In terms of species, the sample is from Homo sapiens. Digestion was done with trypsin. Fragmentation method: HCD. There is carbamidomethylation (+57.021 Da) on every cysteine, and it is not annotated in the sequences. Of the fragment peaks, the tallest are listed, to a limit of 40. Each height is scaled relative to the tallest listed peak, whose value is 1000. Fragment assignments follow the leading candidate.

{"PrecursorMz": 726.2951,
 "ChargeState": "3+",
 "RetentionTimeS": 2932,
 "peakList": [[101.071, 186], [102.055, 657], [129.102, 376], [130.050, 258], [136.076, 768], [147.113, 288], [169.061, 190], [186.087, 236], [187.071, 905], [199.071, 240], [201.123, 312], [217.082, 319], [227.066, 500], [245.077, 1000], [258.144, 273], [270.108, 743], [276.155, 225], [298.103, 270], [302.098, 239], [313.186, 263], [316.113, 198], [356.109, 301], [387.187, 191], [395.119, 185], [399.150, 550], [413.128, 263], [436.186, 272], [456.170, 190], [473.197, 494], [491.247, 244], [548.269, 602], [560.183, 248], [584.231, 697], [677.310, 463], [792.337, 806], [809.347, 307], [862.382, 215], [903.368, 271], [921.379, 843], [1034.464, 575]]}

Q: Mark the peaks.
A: 101.071 (Q immonium), 102.055 (a1), 129.102 (y1-H2O), 147.113 (y1), 169.061 (internal EG-H2O), 186.087 (internal GQ), 187.071 (internal EG), 217.082 (a2), 227.066 (b2-H2O), 245.077 (b2), 258.144 (y2-H2O), 270.108 (internal PGD), 276.155 (y2), 298.103 (internal EGE-H2O), 302.098 (internal DEG), 316.113 (internal EGE), 356.109 (b3-H2O), 387.187 (y3-NH3), 399.150 (internal EPGD), 413.128 (b4-H2O), 456.170 (internal PGDEG), 491.247 (y4), 548.269 (y5), 560.183 (b5), 584.231 (internal PGDEGQ), 677.310 (y6), 792.337 (y7), 809.347 (y15(2+)), 903.368 (y8-H2O), 921.379 (y8), 1034.464 (y9)

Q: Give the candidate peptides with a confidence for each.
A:
- EDEGEPGDEGQLEDEGSQEK | near certain

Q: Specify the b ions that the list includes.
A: b2 and b5.